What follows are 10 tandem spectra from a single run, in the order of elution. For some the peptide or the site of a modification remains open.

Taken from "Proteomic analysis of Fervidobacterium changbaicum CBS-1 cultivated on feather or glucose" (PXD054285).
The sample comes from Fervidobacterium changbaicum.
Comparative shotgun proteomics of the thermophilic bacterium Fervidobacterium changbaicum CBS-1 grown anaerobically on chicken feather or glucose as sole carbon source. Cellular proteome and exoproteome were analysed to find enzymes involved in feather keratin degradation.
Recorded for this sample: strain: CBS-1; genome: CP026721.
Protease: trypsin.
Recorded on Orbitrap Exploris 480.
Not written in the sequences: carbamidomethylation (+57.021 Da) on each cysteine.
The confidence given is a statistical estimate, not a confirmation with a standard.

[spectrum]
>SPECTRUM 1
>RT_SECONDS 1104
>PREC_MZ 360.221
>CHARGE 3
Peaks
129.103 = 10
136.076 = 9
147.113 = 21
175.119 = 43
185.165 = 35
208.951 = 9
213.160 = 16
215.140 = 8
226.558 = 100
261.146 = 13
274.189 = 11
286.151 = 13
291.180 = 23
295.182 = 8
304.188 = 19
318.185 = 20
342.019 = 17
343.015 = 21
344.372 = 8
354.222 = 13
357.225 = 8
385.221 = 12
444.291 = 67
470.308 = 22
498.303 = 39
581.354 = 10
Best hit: ERVIHGIVR, probability 99%
PTMs: none; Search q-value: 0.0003; Precursor neutral mass: 1077.641 Da
Explained peaks:
y1: 175.119
y2: 274.189
y4: 444.291
y5: 581.354
y5++: 291.180
b2: 286.151
b3: 385.221
b4: 498.303
b5++: 318.185
a3: 357.225
a4: 470.308
parent-H2O+++: 354.222
int. VI-CO: 185.165
int. VI: 213.160

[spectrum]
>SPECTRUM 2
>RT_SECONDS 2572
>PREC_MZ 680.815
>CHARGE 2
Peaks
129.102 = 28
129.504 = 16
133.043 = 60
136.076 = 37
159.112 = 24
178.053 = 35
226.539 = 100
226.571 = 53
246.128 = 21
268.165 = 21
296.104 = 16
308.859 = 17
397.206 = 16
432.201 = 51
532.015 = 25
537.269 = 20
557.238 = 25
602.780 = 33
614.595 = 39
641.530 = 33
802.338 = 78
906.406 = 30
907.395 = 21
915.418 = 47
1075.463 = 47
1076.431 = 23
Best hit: VSVCLGTSCYSK, probability 90%
PTMs: only the fixed ones; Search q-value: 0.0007; Precursor neutral mass: 1359.615 Da
Explained peaks:
y3: 397.206
y4: 557.238
y7: 802.338
y8: 915.418
y9: 1075.463
y1-H2O: 129.102
b3-H2O: 268.165
a2: 159.112
imm. C(cam): 133.043
imm. Y: 136.076

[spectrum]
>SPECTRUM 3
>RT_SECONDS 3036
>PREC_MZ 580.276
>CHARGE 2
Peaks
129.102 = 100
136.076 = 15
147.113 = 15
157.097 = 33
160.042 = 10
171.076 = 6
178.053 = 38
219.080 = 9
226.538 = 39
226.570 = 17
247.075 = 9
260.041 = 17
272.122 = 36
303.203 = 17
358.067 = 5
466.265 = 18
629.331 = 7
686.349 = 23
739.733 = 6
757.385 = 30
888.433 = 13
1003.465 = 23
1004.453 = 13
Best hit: GVDMAGYYGVK, probability 99%
PTMs: none; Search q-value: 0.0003; Precursor neutral mass: 1158.537 Da
Explained peaks:
y1: 147.113
y3: 303.203
y4: 466.265
y5: 629.331
y6: 686.349
y7: 757.385
y8: 888.433
y9: 1003.465
b2: 157.097
b3: 272.122
a2: 129.102
int. DM-CO: 219.080
int. DM: 247.075
imm. Y: 136.076

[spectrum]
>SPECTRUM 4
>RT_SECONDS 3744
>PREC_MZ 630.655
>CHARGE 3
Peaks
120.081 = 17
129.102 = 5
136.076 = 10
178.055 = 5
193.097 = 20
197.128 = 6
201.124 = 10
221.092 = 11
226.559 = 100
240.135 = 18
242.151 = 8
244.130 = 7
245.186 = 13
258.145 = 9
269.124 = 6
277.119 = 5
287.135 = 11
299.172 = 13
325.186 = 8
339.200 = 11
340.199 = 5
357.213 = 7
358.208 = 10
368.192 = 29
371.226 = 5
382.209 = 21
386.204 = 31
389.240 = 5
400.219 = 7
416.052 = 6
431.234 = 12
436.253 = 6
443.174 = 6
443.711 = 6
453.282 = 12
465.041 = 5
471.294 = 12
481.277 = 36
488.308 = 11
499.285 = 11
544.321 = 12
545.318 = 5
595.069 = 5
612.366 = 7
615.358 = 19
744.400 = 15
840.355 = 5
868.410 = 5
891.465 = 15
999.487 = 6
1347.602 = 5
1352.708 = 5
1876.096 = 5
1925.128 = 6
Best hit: GYAAHEKEIFEALANAR, probability 90%
PTMs: none; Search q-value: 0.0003; Precursor neutral mass: 1888.943 Da
Explained peaks:
y4: 431.234
y5: 544.321
y6: 615.358
y7: 744.400
y8: 891.465
b2: 221.092
b8++: 443.711
b9: 999.487
a2: 193.097
int. LAN: 299.172
int. KEI: 371.226
imm. F: 120.081
imm. Y: 136.076

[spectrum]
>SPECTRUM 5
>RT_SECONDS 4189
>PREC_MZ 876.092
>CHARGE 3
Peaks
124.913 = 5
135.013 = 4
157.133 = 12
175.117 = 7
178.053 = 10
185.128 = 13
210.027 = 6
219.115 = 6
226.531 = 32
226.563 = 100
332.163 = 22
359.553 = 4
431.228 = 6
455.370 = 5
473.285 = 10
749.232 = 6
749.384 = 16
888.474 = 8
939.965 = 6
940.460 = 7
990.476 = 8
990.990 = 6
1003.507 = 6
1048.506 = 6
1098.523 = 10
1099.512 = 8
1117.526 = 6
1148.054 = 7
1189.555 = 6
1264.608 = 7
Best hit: AIM(+15.99)VTDTGGLGDKSFNDGTWAGIQR, probability 90%
PTMs: oxidation on M3; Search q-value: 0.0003; Precursor neutral mass: 2625.254 Da
Explained peaks:
y1: 175.117
y4: 473.285
y8: 888.474
y9: 1003.507
y10: 1117.526
y11: 1264.608
y18++: 939.965
y19++: 990.476
y21++: 1098.523
y22++: 1148.054
b2: 185.128
b3: 332.163
b4: 431.228
y10-H2O: 1099.512
a2: 157.133
y18++ M+1: 940.460

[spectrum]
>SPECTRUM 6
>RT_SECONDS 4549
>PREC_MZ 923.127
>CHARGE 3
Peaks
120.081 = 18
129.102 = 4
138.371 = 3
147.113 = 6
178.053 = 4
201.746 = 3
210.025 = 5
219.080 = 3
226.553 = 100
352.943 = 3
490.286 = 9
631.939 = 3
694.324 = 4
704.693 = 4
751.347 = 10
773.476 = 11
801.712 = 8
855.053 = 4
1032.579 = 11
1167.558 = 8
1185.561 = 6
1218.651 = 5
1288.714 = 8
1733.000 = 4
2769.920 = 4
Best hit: KAVVDGNIDEGSFM(+15.99)AGQCVGLITEIK, probability 60%
Precursor neutral mass: 2766.359 Da
Explained peaks:
y1: 147.113
y4: 490.286
y7: 773.476
y9: 1032.579
y12: 1288.714
b12: 1185.561
y1-H2O: 129.102
b12-H2O: 1167.558
imm. F: 120.081

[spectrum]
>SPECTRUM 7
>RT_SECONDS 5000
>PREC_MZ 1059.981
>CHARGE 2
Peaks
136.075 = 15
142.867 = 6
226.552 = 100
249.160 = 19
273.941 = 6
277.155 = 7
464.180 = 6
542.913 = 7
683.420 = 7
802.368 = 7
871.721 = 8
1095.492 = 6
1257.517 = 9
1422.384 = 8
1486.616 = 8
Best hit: YIEQVTQYYEEFEYSK, probability 90%
PTMs: none; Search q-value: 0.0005; Precursor neutral mass: 2117.947 Da
Explained peaks:
y6: 802.368
y9: 1257.517
y11: 1486.616
b2: 277.155
a2: 249.160
imm. Y: 136.075

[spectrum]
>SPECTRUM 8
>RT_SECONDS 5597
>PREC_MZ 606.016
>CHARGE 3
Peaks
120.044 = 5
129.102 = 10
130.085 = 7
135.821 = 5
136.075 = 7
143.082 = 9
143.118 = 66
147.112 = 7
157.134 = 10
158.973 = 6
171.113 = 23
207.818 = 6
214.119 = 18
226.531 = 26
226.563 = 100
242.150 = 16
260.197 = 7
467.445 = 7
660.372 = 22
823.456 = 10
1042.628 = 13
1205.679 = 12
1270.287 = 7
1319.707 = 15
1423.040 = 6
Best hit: AVAAAINYDALIRDVLK, probability 90%
PTMs: none; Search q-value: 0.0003; Precursor neutral mass: 1815.026 Da
Explained peaks:
y1: 147.112
y2: 260.197
y9: 1042.628
y10: 1205.679
y11: 1319.707
y11++: 660.372
y15++: 823.456
b2: 171.113
b3: 242.150
y1-H2O: 129.102
y1-NH3: 130.085
a2: 143.118
int. AA: 143.082
int. AAA: 214.119
imm. Y: 136.075

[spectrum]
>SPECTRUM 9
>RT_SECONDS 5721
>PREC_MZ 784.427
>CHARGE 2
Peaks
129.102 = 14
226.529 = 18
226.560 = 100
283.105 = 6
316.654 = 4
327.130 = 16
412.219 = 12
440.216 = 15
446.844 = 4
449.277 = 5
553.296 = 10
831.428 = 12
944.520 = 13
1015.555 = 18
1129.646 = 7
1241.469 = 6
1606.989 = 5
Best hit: (-17.03)-QTNLLALNASIEAAR, probability 90%
PTMs: cyclisation to pyroglutamate on the N-terminus; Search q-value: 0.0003; Precursor neutral mass: 1566.839 Da
Explained peaks:
y8: 831.428
y9: 944.520
y10: 1015.555
b3: 327.130
b4: 440.216
b5: 553.296
a4: 412.219

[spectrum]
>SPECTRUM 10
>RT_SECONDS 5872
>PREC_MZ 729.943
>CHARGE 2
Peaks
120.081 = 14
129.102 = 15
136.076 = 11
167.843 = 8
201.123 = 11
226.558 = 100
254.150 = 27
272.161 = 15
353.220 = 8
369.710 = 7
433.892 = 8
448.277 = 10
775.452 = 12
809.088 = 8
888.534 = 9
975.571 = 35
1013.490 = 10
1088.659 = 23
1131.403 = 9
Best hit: LGTVLSLVVESTLK, probability 90%
PTMs: none; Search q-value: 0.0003; Precursor neutral mass: 1457.871 Da
Explained peaks:
y4: 448.277
y7: 775.452
y8: 888.534
y9: 975.571
y10: 1088.659
b3: 272.161
y1-H2O: 129.102
b3-H2O: 254.150
b4-H2O: 353.220
int. TV: 201.123